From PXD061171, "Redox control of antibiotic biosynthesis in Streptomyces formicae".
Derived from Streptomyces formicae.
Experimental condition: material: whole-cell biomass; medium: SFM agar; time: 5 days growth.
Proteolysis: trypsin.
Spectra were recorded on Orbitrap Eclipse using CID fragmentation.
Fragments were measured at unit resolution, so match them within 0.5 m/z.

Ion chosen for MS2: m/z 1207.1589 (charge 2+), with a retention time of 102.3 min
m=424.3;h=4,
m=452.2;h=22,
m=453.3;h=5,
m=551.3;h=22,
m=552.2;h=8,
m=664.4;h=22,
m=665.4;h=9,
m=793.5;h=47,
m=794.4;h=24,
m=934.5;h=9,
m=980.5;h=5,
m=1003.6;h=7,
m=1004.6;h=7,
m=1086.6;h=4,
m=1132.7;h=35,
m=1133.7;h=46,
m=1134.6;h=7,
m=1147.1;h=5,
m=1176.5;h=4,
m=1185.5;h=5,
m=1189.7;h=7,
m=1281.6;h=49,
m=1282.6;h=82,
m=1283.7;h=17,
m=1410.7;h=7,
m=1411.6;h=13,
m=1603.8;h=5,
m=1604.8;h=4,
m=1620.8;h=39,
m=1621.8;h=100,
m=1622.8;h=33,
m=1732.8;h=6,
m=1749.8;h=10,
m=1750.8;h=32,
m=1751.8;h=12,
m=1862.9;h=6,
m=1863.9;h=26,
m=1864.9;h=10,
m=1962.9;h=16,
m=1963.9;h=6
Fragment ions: 424.3 is a1 | 452.2 is b1 | 453.3 is b1+i | 551.3 is b2 | 552.2 is b2+i | 664.4 is b3 | 665.4 is b3+i | 793.5 is b4 | 794.4 is b4+i | 980.5 is y9 | 1003.6 is b6 | 1132.7 is b7 | 1281.6 is y12 | 1410.7 is y13 | 1603.8 is y15-NH3 | 1604.8 is y15-NH3+i | 1620.8 is y15 | 1732.8 is y16-NH3 | 1749.8 is y16 | 1862.9 is y17
Rank 1: (+304.21)-FVIEPLEPGFGYTLGNSLR (fairly high)
Formula: C107[13C]7H174N24[15N]2O31
Theoretical neutral mass: 2412.3014 Da
Error: +0.8 ppm
Share of listed intensity explained: 43%
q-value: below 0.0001